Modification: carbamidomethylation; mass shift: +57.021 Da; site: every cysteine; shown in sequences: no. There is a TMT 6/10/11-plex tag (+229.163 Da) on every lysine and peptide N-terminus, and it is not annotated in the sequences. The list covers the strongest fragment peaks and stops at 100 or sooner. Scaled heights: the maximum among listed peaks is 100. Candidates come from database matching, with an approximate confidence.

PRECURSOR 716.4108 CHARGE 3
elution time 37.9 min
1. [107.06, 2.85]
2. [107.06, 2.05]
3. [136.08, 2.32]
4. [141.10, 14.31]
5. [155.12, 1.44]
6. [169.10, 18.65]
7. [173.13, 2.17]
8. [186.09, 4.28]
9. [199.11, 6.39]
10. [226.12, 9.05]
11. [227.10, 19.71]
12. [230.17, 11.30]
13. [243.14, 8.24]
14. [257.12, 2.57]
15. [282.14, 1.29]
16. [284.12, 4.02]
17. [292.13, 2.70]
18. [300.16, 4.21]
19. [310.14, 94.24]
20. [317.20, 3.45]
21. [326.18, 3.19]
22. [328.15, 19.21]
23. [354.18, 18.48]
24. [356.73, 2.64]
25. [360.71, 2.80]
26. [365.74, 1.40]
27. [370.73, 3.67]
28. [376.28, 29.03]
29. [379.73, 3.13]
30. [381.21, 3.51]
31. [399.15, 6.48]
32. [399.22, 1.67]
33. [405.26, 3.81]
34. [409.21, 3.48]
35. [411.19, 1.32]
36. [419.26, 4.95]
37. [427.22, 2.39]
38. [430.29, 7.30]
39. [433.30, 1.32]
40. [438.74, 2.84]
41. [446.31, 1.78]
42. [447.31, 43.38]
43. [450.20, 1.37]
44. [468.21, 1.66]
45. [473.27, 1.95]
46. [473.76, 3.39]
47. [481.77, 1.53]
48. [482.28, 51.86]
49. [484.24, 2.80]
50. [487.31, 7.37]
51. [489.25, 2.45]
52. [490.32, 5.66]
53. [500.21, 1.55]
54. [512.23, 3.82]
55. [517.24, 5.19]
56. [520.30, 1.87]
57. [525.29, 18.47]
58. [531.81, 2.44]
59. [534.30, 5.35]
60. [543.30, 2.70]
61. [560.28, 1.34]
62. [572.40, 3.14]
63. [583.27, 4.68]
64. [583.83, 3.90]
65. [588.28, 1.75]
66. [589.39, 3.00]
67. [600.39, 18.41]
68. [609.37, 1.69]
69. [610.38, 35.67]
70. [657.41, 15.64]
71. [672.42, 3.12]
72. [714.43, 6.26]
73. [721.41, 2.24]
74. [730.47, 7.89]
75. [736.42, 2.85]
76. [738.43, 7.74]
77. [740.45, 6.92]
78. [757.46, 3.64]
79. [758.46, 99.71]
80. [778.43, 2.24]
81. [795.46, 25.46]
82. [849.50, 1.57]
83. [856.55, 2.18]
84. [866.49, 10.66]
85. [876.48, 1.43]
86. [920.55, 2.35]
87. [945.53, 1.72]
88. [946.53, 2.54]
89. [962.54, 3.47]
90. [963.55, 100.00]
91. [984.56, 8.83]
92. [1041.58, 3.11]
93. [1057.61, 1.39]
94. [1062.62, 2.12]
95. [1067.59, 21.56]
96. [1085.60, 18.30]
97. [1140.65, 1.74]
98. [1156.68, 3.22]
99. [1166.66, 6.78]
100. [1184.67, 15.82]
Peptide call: SIGIGTPETVPAGQYAK (confidence 0.99)
Mods: only the fixed ones
Elemental formula: C91[13C]8H161N21[15N]2O29
Theoretical neutral mass: 2146.2040 Da
Share of listed intensity explained: 82%
Backbone bonds with an ion: 15 of 16
Protein: Molybdate ABC transporter substrate-binding protein (modA, A0A6P1ZHP4)
Taxon: Oceanidesulfovibrio marinus
Observed mass: 2146.211 Da
Assigned peaks: Imm-Y 136.08, int(PA-CO) 141.10, int(PA) 169.10, int(GQ) 186.09, int(TP) 199.11, int(PAG) 226.12, int(PE) 227.10, tag ion 230.17, int(AGQ) 257.12, int(QY) 292.13, int(TPE-H2O) 310.14, b1 317.20, int(TPE) 328.15, int(PAGQ) 354.18, y1 376.28, int(PETV) 427.22, b2 430.29, y2 447.31, y7-NH3++ 473.76, y7++ 482.28, b3 487.31, int(PAGQY) 517.24, y8++ 531.81, a4 572.40, int(PAGQYA) 588.28, b4 600.39, y3 610.38, b5 657.41, y4-NH3 721.41, a6 730.47, y4 738.43, b6-H2O 740.45, b6 758.46, y5-NH3 778.43, y5 795.46, y6 866.49, y7-NH3 946.53, y7 963.55, b8 984.56, a9 1057.61, y8 1062.62, b9-H2O 1067.59, b9 1085.60, a10 1156.68, b10-H2O 1166.66, b10 1184.67

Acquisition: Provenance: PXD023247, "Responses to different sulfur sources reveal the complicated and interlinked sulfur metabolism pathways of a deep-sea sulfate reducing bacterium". The biological source of the sample is Oceanidesulfovibrio marinus. Sample details: run type: fraction series; strain: CS1; material: cells. Protease for the digest: trypsin. The instrument was Q Exactive Plus, and the fragmentation method was HCD.